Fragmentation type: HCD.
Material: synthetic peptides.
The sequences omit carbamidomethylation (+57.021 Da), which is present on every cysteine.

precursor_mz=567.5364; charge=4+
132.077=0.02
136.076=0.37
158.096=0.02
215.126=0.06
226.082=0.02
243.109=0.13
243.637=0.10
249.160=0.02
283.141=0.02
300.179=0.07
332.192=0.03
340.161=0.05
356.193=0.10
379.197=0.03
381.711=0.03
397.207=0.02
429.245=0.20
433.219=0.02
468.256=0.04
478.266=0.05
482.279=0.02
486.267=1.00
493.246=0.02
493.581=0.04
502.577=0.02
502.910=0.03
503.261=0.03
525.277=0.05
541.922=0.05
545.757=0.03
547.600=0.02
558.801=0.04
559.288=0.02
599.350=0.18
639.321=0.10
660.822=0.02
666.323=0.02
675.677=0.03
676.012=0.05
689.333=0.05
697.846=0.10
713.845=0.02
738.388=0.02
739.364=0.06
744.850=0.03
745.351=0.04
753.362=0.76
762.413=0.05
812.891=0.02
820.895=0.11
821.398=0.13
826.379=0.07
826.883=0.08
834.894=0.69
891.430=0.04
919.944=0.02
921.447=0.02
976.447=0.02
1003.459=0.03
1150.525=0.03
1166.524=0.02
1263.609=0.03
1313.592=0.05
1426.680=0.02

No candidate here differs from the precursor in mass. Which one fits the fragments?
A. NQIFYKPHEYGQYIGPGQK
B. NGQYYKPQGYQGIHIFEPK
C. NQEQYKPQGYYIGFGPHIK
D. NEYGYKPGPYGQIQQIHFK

Option A, NQIFYKPHEYGQYIGPGQK. Matched b and y ions by option: 21 for A, 0 for B, 2 for C and 0 for D.

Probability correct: 99%
Annotated peaks: 136.076 immonium Y, 215.126 y4^2, 226.082 b2-NH3, 243.109 b2, 243.637 y5^2, 283.141 PGQ internal, 300.179 y6^2, 332.192 y3, 340.161 GPGQ internal, 356.193 b3, 381.711 y7^2, 429.245 y4, 486.267 y5, 502.577 b12^3, 502.910 b12^3 isotope, 503.261 b4, 599.350 y6, 660.822 b10^2, 666.323 b5, 675.677 y17^3, 676.012 y17^3 isotope, 689.333 b11^2, 744.850 b12-NH3^2, 745.351 b12-NH3^2 isotope, 753.362 b12^2, 762.413 y7, 826.379 b13-NH3^2, 826.883 b13-NH3^2 isotope, 834.894 b13^2, 891.430 b14^2, 919.944 b15^2